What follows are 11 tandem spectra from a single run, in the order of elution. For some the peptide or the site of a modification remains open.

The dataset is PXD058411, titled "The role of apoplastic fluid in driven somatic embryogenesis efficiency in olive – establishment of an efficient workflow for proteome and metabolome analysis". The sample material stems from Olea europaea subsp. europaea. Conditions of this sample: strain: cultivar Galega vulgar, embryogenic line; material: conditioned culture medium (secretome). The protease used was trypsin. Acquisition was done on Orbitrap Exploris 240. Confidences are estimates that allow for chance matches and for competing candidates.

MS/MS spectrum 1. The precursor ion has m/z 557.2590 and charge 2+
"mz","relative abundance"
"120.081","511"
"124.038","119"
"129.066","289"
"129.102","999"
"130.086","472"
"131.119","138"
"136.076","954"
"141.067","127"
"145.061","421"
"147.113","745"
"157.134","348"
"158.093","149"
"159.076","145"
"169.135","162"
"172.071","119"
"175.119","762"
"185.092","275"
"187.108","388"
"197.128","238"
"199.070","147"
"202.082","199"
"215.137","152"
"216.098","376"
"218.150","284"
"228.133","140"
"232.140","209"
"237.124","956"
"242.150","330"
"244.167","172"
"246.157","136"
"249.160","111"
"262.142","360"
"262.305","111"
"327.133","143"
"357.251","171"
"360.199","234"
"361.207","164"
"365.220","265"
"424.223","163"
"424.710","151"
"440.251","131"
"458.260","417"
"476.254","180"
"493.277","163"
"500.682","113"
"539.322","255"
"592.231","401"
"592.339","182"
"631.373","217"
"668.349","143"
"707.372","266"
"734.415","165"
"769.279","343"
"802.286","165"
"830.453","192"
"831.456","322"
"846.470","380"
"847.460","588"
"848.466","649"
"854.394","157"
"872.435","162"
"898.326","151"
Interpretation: SGGGM[+15.9949]DVQFAK via the M+1 peak - 0.99
Formula: C46H73N13O17S
Backbone bonds with an ion: 8 of 10
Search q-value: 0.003
Measured neutral mass: 1112.503 Da (M+1 peak)
Residues whose order the peaks leave open: S1-G2, G4-M5
Annotation:
  120.081 immonium F
  129.102 y1-H2O+
  130.086 y1-NH3+
  145.061 b2+
  147.113 y1+
  172.071 internal GGG
  202.082 b3+
  218.150 y2+
  365.220 y3+
  476.254 y4-NH3+
  493.277 y4+
  592.339 y5+
  707.372 y6+

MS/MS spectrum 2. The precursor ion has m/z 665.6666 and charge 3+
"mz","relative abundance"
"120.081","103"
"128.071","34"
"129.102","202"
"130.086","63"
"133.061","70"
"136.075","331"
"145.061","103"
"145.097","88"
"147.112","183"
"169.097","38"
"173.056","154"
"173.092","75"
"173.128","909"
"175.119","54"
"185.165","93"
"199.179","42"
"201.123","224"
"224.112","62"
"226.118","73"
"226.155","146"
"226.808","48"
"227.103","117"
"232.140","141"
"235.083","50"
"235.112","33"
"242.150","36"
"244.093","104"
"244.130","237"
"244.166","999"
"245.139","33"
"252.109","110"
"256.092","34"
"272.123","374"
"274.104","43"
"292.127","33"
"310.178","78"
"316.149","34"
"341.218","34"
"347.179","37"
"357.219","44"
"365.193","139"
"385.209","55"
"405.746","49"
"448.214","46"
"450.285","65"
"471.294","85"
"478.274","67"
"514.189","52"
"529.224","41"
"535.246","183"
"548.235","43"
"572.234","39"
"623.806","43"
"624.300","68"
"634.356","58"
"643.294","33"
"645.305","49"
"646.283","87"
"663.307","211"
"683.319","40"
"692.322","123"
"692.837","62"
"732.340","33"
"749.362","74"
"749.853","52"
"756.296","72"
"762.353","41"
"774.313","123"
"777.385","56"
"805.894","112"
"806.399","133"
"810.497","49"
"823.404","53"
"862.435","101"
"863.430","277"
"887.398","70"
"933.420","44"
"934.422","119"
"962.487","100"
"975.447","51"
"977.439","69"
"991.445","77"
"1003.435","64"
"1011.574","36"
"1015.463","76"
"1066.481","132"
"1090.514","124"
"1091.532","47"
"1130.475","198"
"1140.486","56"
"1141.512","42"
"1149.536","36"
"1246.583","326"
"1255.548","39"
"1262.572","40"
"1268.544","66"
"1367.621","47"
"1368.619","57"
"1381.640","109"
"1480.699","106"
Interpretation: N[+0.9840]GVIINHPEGDDVYAGVPK - 0.98
Formula: C88H135N23O30
Precursor error: +1.7 ppm
Backbone bonds with an ion: 12 of 18
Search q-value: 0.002
Protein: Vacuolar-processing enzyme (OLEA9_A104994, A0A8S0U273)
Measured neutral mass: 1993.978 Da
Residues whose order the peaks leave open: N1-G2, E9-D12, A15-V17
Annotation:
  129.102 y1-H2O+
  130.086 y1-NH3+
  136.075 immonium Y
  145.061 a2+
  147.112 y1+
  173.056 b2+
  226.155 y2-H2O+
  244.130 a3+
  244.166 y2+
  272.123 b3+
  292.127 internal YAG
  341.218 internal IIN
  365.193 internal INH
  385.209 b4+
  471.294 y5+
  478.274 internal IINH
  623.806 y12++
  634.356 y6+
  683.319 y13-H2O++
  692.322 y13++
  749.362 y14++
  805.894 y15++
  806.399 y15++ iso1
  862.435 y16++
  1149.536 y11+
  1246.583 y12+
  1262.572 b12+

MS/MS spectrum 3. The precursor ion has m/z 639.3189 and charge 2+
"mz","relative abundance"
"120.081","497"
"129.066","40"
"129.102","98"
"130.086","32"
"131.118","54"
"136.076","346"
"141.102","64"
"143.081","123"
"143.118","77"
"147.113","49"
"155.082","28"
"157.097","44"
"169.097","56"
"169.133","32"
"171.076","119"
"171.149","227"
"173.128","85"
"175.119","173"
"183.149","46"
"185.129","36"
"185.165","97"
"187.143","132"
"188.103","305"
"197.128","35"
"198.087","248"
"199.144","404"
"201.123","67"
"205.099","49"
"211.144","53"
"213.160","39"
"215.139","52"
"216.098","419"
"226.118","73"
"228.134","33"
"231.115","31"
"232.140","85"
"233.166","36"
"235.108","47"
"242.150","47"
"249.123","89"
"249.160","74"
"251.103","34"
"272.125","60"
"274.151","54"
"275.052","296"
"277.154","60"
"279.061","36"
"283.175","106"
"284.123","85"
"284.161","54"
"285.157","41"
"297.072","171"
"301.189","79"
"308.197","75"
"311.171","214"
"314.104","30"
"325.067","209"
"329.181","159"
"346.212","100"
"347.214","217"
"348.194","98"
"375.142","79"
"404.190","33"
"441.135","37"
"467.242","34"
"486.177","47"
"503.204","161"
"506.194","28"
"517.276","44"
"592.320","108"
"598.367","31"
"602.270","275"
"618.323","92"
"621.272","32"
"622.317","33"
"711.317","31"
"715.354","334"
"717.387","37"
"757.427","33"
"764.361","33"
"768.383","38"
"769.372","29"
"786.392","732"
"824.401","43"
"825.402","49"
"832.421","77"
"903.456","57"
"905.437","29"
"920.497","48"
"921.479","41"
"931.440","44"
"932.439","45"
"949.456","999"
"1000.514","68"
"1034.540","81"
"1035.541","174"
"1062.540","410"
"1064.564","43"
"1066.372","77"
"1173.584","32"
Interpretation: EFPADVTLGDGR via the M+1 peak - 0.90
Formula: C55H85N15O20
Backbone bonds with an ion: 9 of 11
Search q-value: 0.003
Protein: Subtilisin-like protease (OLEA9_A063053, A0A8S0P9Z5)
Measured neutral mass: 1276.623 Da (M+1 peak)
Residues whose order the peaks leave open: E1-F2, G9-D10
Annotation:
  120.081 immonium F
  175.119 y1+
  232.140 y2+
  249.123 a2+
  404.190 y4+
  517.276 y5+
  618.323 y6+
  717.387 y7+
  832.421 y8+
  903.456 y9+
  1000.514 y10+

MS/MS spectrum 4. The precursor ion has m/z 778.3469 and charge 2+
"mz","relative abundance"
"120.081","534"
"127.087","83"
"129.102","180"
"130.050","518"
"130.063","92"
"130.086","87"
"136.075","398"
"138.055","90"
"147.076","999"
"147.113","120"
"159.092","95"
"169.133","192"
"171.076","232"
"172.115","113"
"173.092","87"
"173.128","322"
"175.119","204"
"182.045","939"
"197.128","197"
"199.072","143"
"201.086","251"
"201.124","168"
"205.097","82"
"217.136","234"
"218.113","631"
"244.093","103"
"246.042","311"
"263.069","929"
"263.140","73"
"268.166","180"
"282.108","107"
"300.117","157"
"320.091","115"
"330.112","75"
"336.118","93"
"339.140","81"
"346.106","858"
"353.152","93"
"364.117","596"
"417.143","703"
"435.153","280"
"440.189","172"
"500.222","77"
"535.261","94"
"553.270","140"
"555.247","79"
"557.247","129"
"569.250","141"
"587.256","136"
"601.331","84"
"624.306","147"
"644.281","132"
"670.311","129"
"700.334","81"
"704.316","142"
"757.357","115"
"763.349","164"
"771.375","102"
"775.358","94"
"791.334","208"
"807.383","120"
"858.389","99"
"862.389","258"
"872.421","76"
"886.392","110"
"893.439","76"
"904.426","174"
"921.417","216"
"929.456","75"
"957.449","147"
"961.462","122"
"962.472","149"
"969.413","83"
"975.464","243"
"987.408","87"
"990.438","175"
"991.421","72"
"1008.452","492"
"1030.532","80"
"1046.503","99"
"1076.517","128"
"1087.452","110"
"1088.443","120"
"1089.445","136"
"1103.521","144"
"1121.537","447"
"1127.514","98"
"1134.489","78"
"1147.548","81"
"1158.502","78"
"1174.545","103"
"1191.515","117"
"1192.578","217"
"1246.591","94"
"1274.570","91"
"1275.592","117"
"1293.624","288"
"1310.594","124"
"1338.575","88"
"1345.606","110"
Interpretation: DM[+15.9949]TALSGGHTFGFAQ - 0.99
Formula: C67H98N18O23S
Precursor error: +1.3 ppm
Backbone bonds with an ion: 12 of 14
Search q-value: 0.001
Protein: Peroxidase (OLEA9_A000398, A0A8S0QYF1)
Measured neutral mass: 1554.679 Da
Residues whose order the peaks leave open: D1-M2
Annotation:
  120.081 immonium F
  130.050 y1-NH3+
  147.076 y1+
  173.092 internal TA
  173.128 internal LS-CO
  199.072 b2-CH4SO+
  201.086 y2-NH3+
  201.124 internal LS
  205.097 internal FG
  218.113 y2+
  263.069 b2+
  300.117 b3-CH4SO+
  336.118 a3+
  339.140 internal SGGH
  346.106 b3-H2O+
  364.117 b3+
  417.143 b4-H2O+
  435.153 b4+
  587.256 b12-H2O++
  670.311 y6+
  807.383 y7+
  921.417 y9+
  969.413 b10-H2O+
  987.408 b10+
  990.438 y10-H2O+
  991.421 y10-NH3+
  1008.452 y10+
  1103.521 y11-H2O+
  1121.537 y11+
  1127.514 b12-CH4SO+
  1134.489 b11+
  1191.515 b12+
  1192.578 y12+
  1293.624 y13+
  1338.575 b13+

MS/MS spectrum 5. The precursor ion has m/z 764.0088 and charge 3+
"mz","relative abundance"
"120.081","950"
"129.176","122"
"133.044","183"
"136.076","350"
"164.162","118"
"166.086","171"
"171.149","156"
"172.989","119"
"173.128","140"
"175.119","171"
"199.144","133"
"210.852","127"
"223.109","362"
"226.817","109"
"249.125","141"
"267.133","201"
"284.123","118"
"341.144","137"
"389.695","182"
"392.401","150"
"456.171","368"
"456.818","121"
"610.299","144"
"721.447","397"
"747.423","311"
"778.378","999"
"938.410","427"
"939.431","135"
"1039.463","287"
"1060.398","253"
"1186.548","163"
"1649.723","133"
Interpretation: SYPQDDPTSLFTC[+57.0215]PAGTNYR - 0.90
Formula: C99H144N26O35S
Precursor error: +1.6 ppm
Backbone bonds with an ion: 6 of 19
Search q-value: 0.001
Protein: Thaumatin-like protein (E3SU11)
Measured neutral mass: 2289.005 Da
Residues whose order the peaks leave open: S1-L10, P14-A15, G16-Y19
Annotation:
  120.081 immonium F
  133.044 immonium C(cam)
  136.076 immonium Y
  175.119 y1+
  223.109 a2+
  249.125 internal FT
  341.144 internal PQD
  389.695 y7++
  456.171 internal PQDD
  610.299 y5+
  778.378 y7+
  938.410 y8+
  1039.463 y9+
  1186.548 y10+

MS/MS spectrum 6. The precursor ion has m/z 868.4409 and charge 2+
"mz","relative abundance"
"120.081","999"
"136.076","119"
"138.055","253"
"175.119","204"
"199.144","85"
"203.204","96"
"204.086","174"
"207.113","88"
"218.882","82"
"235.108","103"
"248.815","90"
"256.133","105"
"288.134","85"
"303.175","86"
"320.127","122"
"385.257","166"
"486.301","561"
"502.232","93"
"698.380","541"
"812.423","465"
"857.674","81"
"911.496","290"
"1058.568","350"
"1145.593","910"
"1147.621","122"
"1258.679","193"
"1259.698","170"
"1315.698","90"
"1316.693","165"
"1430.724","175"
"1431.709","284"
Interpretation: ASFN[+0.9840]GISFVNPDTPIR - 0.90
Formula: C78H118N20O25
Precursor error: +5.5 ppm
Backbone bonds with an ion: 11 of 15
Protein: Monocopper oxidase SKS1 (OLEA9_A011547, A0A8S0V274)
Measured neutral mass: 1734.867 Da
Residues whose order the peaks leave open: A1-F3, P11-D12, P14-I15
Annotation:
  120.081 immonium F
  175.119 y1+
  207.113 internal SF-CO
  235.108 internal SF
  288.134 b3-H2O+
  385.257 y3+
  486.301 y4+
  698.380 y6+
  812.423 y7+
  911.496 y8+
  1058.568 y9+
  1145.593 y10+
  1258.679 y11+
  1315.698 y12+
  1430.724 y13+

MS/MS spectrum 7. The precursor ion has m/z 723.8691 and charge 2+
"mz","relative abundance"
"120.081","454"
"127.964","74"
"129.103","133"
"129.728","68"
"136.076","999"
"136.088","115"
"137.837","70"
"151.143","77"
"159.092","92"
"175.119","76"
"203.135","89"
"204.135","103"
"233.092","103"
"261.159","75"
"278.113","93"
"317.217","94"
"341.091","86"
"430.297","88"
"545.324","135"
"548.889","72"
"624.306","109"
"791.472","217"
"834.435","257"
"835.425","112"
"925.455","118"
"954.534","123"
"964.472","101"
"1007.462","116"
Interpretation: YNNTYFVDLLGK - 0.99
Formula: C68H99N15O20
Precursor error: +3.2 ppm
Backbone bonds with an ion: 7 of 11
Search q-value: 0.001
Measured neutral mass: 1445.724 Da
Residues whose order the peaks leave open: Y1-N2, N3-T4, F6-V7, G11-K12
Annotation:
  120.081 immonium F
  129.103 y1-H2O+
  136.076 immonium Y
  204.135 y2+
  278.113 b2+
  317.217 y3+
  430.297 y4+
  545.324 y5+
  791.472 y7+
  954.534 y8+

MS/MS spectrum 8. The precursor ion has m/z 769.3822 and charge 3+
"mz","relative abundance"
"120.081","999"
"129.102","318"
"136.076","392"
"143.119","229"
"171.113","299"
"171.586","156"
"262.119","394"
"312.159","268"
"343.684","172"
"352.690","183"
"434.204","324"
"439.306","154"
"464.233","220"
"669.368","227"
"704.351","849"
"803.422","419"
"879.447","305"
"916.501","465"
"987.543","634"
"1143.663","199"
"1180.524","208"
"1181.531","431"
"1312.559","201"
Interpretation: FNATPVDMESAGVALVC[+57.0215]LQQR - 0.90
Formula: C98H160N28O32S2
Precursor error: +2.3 ppm
Backbone bonds with an ion: 6 of 20
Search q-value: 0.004
Measured neutral mass: 2305.125 Da
Residues whose order the peaks leave open: F1-N2, A3-T4, P5-V13, C17-R21
Annotation:
  120.081 immonium F
  143.119 internal VA-CO
  171.113 internal VA
  262.119 b2+
  312.159 internal PVD
  434.204 b4+
  704.351 y5+
  803.422 y6+
  879.447 y16-H2O++
  916.501 y7+
  987.543 y8+

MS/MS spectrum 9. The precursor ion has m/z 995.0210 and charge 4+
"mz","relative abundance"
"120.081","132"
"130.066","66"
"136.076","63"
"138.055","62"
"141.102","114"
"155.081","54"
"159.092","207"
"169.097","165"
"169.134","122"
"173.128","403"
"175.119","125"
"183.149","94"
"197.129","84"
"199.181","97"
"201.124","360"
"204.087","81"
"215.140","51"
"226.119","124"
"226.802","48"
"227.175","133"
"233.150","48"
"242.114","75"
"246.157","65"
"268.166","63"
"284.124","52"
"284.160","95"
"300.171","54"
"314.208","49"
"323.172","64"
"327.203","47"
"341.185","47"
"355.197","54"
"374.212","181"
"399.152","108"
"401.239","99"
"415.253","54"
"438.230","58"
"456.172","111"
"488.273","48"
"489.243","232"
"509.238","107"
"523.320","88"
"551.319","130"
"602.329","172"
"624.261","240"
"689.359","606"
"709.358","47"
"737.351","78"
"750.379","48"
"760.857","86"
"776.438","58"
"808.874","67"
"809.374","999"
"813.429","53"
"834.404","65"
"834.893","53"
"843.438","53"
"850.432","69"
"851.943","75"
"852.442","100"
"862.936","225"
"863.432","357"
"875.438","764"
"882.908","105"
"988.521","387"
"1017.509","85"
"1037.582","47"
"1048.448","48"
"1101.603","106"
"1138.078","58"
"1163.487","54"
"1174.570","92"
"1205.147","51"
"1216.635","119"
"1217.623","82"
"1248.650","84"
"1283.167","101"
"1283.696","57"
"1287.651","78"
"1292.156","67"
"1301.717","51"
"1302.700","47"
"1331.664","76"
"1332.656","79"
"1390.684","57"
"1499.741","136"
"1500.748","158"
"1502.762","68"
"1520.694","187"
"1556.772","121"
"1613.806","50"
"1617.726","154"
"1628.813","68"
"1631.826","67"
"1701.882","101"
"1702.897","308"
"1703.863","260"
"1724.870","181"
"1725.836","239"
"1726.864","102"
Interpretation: TVLTTTAVLHYTNSQAPVSGPLPAGPADDILWSIDQAR via the M+1 peak - 0.75 / TVLTTTAVLHYTN[+0.9840]SQAPVSGPLPAGPADDILWSIDQAR - 0.05 / another sequence or form - 0.20
A deamidated peptide is hard to tell from a heavier isotope of the unmodified one.
Protein: L-ascorbate oxidase homolog (OLEA9_A048283, A0A8S0UG91)
Measured neutral mass: 3976.055 Da (M+1 peak)
Annotation (top candidate):
  136.076 immonium Y
  141.102 internal AP-CO
  155.081 internal GP
  159.092 immonium W
  169.097 internal AP
  169.134 internal PV-CO
  173.128 a2+
  175.119 y1+
  197.129 internal PV
  199.181 internal IL-CO
  201.124 b2+
  215.140 internal LT
  226.119 internal PAG
  227.175 internal IL
  242.114 internal SGP
  246.157 y2+
  268.166 internal APV
  284.124 internal PAD
  284.160 internal PVS
  300.171 internal LW
  314.208 b3+
  323.172 internal PAGP
  341.185 internal PVSG
  355.197 internal APVS
  374.212 y3+
  399.152 internal PADD
  415.253 b4+
  438.230 y7++
  489.243 y4+
  509.238 internal PAGPAD
  551.319 internal PVSGPL
  602.329 y5+
  689.359 y6+
  750.379 y13++
  862.936 y16++
  863.432 y16++ iso1
  875.438 y7+
  988.521 y8+
  1101.603 y9+
  1138.078 y22++
  1216.635 y10+
  1283.696 b12-H2O+
  1301.717 b12+
  1331.664 y11+
  1499.741 y13+
  1500.748 y13+ iso1
  1556.772 y14+
  1613.806 b15-NH3+
  1701.882 b16+
  1702.897 b16+ iso1
  1724.870 y16+

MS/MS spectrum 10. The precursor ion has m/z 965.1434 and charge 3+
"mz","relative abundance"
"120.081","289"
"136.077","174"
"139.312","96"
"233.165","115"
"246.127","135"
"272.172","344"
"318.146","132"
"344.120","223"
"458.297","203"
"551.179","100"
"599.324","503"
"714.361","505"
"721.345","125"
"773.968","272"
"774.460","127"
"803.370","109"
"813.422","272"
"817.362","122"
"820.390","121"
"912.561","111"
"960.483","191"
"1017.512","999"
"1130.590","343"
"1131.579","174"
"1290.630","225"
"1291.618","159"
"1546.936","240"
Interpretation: IFGANSMVQVNNDVLC[+57.0215]LGFVDGGVNPR via the M+1 peak - 0.75 / IFGANSMVQVN[+0.9840]NDVLC[+57.0215]LGFVDGGVNPR - 0.05 / IFGANSMVQVNN[+0.9840]DVLC[+57.0215]LGFVDGGVNPR - 0.05 / another sequence or form - 0.15
A deamidated peptide is hard to tell from a heavier isotope of the unmodified one.
Protein: Basic 7S globulin-like (OLEA9_A000462, A0A8S0VLB5)
Measured neutral mass: 2892.408 Da (M+1 peak)
Annotation (top candidate):
  120.081 immonium F
  233.165 a2+
  272.172 y2+
  318.146 internal SMV
  344.120 internal NND
  599.324 y6+
  714.361 y7+
  721.345 b7+
  803.370 b8-NH3+
  813.422 y8+
  820.390 b8+
  960.483 y9+
  1017.512 y10+
  1130.590 y11+
  1290.630 y12+

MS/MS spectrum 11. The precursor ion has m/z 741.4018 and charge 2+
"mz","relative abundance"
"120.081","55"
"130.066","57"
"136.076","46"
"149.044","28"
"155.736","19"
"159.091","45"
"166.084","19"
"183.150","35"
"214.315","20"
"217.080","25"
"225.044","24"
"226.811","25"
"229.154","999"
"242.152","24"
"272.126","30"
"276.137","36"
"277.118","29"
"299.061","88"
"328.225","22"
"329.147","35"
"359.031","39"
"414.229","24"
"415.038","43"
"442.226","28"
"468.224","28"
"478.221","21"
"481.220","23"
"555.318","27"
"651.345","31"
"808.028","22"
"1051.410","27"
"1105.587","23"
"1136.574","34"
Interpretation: DGVGLLGGPTWTVPL - 0.90
Formula: C69H108N16O20
Precursor error: -2.4 ppm
Backbone bonds with an ion: 6 of 14
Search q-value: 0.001
Protein: Peroxidase (OLEA9_A000398, A0A8S0QYF1)
Measured neutral mass: 1480.789 Da
Residues whose order the peaks leave open: D1-V3, G7-T12, P14-L15
Annotation:
  159.091 immonium W
  229.154 y2+
  272.126 b3+
  328.225 y3+
  329.147 b4+
  442.226 b5+
  555.318 b6+
  651.345 b8-H2O+
  1136.574 b12-H2O+